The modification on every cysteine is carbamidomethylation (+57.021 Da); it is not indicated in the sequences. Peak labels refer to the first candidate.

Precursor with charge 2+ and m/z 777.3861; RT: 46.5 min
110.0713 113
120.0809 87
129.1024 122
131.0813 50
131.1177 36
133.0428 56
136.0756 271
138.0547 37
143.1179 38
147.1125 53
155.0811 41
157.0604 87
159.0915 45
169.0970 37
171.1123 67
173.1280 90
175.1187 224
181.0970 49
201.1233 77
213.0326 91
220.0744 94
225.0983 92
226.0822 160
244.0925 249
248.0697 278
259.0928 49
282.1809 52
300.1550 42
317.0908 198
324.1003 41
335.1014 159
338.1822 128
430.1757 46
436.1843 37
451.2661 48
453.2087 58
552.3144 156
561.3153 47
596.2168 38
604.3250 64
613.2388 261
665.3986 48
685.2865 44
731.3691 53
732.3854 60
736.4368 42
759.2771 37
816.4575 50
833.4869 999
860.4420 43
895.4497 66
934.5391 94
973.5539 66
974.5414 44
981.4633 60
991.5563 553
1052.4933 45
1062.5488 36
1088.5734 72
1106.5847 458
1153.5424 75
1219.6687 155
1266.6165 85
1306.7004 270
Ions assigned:
175.1187  y1+ +R
451.2661  y3+ +YI
552.3144  y4+ +T
665.3986  y5+ +I
736.4368  y6+ +A
833.4869  y7+ +P
934.5391  y8+ +T
991.5563  y9+ +G
1106.5847  y10+ +D
1219.6687  y11+ +L
1306.7004  y12+ +S
248.0697  b2+ +SC
335.1014  b3+ +S
816.4575  y7-NH3+
973.5539  y9-H2O+
1088.5734  y10-H2O+
317.0908  b3-H2O+
430.1757  b4-H2O+
220.0744  a2+
169.0970  internal-PA
173.1280  internal-SL-CO
201.1233  internal-SL
282.1809  internal-PAI
133.0428  imm. C(cam)
136.0756  imm. Y
Likeliest peptide: SCSLDGTPAITYIR
Probability correct: 0.99
Lower-ranked matches: none close
Modified residues: only the fixed ones
Chemical formula: C66H108N18O23S
Error: +1.4 ppm
Bonds covered: 11 of 13
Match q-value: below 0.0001

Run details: Derived from Ovis aries. Sample details: strain: hair sheep. Peptides were generated by digestion with trypsin. These spectra were measured on Q Exactive Plus.